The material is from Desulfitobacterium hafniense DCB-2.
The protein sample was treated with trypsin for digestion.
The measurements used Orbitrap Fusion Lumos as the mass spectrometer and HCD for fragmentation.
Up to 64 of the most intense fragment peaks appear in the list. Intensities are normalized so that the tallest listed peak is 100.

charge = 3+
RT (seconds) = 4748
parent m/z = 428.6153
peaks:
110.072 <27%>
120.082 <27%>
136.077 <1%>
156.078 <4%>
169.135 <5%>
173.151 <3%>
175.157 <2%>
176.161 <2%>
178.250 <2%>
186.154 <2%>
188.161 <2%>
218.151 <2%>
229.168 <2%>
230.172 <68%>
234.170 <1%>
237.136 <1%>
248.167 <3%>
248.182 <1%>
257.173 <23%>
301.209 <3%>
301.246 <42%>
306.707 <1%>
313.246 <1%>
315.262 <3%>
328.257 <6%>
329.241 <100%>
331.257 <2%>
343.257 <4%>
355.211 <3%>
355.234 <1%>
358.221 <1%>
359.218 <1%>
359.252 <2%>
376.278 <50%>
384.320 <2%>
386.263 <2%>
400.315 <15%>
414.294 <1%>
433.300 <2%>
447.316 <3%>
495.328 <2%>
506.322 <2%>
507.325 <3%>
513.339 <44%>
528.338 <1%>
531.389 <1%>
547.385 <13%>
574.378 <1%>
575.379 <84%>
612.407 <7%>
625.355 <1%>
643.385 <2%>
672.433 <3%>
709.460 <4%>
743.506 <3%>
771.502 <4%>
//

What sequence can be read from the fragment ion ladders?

The precursor sits at m/z 428.6153 with charge 3+, so the neutral mass is 1282.824 Da.

y ladder from the C-terminus, baseline water + proton = 19.018:
y1 376.278: +357.260 = K(+229.16)
y2 513.339: +137.061 = H
y3 612.407: +99.068 = V
y4 709.460: +97.053 = P
How far from the last y ion to MH+? 574.37 = an unread stretch

Beginning at a proton (1.007), read the b ions from the N-terminus:
b1 329.241: +328.234 = V with the terminal +229.16
b3 575.379: +246.138 = a gap that fits F + V (order open)
b4 672.433: +97.054 = P
b5 771.502: +99.069 = V
Last b ion to MH+ minus water: 494.32 = a gap that fits H + K(+229.16) (order open)

Partial sequence: [+229.1629]-V[246.138]PVHK[+229.1629].

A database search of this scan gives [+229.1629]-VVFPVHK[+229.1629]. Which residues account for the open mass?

246.138: VF, 246.137 by calculation
Whole peptide: calculated 1282.817 Da, measured 1282.824.

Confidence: highly likely
Ions assigned: 110.072 [H immonium], 120.082 [F immonium], 230.172 [tag ion], 237.136 [internal VH], 257.173 [y2++], 301.246 [a1], 306.707 [y3++], 329.241 [b1], 355.234 [y4++], 359.252 [y1-NH3], 376.278 [y1], 400.315 [a2], 495.328 [y2-H2O], 513.339 [y2], 547.385 [a3], 575.379 [b3], 612.407 [y3], 672.433 [b4], 709.460 [y4], 743.506 [a5], 771.502 [b5]